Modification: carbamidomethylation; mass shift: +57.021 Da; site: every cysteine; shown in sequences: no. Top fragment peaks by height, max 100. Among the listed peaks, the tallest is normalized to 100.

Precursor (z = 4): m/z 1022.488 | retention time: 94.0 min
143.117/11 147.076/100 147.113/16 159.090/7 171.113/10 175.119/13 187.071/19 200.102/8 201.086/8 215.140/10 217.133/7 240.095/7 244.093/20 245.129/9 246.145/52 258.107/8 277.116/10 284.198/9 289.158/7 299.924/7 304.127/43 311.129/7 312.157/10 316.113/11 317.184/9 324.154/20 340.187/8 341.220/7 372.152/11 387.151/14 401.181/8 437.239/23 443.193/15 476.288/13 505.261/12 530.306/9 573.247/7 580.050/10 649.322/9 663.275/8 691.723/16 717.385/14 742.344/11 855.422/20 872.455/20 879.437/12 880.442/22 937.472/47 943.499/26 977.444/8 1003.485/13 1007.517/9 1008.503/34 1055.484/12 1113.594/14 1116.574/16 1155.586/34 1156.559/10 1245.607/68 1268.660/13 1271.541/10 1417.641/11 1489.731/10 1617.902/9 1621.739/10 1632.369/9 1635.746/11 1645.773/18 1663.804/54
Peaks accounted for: 147.076 -> y1+, 246.145 -> y2+, 317.184 -> y3+, 1417.641 -> y14+, 187.071 -> b2+, 316.113 -> b3+, 387.151 -> b4+, 1003.485 -> b9+, 1116.574 -> b10+, 1245.607 -> b11+, 1489.731 -> b13+, 1663.804 -> b15+, 1156.559 -> b21++, 742.344 -> y7-NH3+, 1645.773 -> b15-H2O+, 312.157 -> int(PDV), 324.154 -> int(PPE), 340.187 -> int(IEP), 372.152 -> int(NEQ), 437.239 -> int(PPEL), 443.193 -> int(PDVM), 649.322 -> int(PPELPD)
Putative peptide: ADEAFEALRIEPFSSPPELPDVMKPQDSGSSANEQAVQ [90%]
Modified residues: none
Chemical formula: C176H272N46O64S
Calculated monoisotopic mass: 4085.9164 Da
Bonds covered: 13 of 37
Precursor neutral mass: 4085.923 Da
Residues whose order the peaks leave open: A1-D2, F5-R9, P12-F13, P16-D21, V22-K24, P25-Q35

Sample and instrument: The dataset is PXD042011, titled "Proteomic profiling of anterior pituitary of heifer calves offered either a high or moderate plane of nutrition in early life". Species sampled: Bos taurus. Sample conditions: material: anterior pituitary; time: 21 weeks of age. Enzyme: trypsin. Fragmentation was carried out by HCD, with Q Exactive HF as the instrument.